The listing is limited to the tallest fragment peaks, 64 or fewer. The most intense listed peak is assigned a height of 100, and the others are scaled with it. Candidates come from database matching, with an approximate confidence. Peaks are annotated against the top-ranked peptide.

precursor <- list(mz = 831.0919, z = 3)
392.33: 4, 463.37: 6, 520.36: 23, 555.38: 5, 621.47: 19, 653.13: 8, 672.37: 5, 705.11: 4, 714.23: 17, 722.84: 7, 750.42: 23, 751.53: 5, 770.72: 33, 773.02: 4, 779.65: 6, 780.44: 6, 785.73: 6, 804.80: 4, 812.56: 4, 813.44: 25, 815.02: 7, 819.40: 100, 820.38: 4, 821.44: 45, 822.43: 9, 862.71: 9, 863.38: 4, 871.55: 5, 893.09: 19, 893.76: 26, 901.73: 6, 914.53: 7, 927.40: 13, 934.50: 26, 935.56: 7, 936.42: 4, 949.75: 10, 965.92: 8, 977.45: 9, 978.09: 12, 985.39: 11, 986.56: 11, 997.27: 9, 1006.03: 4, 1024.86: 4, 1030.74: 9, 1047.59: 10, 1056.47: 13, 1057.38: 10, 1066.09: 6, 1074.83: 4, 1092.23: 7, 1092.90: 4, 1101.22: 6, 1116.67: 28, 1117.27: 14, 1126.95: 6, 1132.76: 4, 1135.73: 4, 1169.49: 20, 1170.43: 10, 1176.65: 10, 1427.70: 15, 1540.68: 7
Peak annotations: 392.33 [y4], 463.37 [y5 +A], 520.36 [y6 +G], 621.47 [y7 +T], 750.42 [y8 +E], 821.44 [y9 +A], 934.50 [y10 +I], 1047.59 [y11 +I], 1176.65 [y12 +E], 653.13 [y13²⁺ +K], 780.44 [y16²⁺ +AAL], 901.73 [y18²⁺ +LE], 965.92 [y19²⁺ +E], 1030.74 [y20²⁺ +E], 1066.09 [y21²⁺ +A], 1116.67 [y22²⁺ +T], 722.84 [b13²⁺], 779.65 [b14²⁺ +I], 871.55 [b16²⁺ +IA], 1101.22 [b21²⁺], 672.37 [b6-H2O], 985.39 [b9-H2O], 1056.47 [b10-H2O], 1169.49 [b11-H2O], 1427.70 [b13-NH3], 770.72 [b14-H2O²⁺], 862.71 [b16-H2O²⁺], 977.45 [b18-H2O²⁺], 1006.03 [b19-H2O²⁺], 1092.23 [b21-H2O²⁺], 1135.73 [b22-H2O²⁺], 751.53 [y8+i], 822.43 [y9+i], 935.56 [y10+i], 1057.38 [b10-H2O+i], 1170.43 [b11-H2O+i]
Likeliest peptide: QMTAEELEAALKEIIAETGATSGK
Assignment confidence: 99%
Could also be: nothing close
Calculated mass: 2490.2523 Da
Error: +0.6 ppm
Explained intensity: 56%
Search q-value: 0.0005
Neutral mass: 2490.254 Da
Stretches of unproven order: Q1-M2, L7-E8, A9-L11, S22-K24

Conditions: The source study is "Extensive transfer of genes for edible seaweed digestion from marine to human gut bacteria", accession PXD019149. Sampled organism(s): Bacteroides thetaiotaomicron. Sample conditions: strain: 3731. The protease used was trypsin. The instrument in this experiment was LTQ Orbitrap Classic; ions were fragmented by CID. The fragment scans are low resolution (about ±0.5 m/z).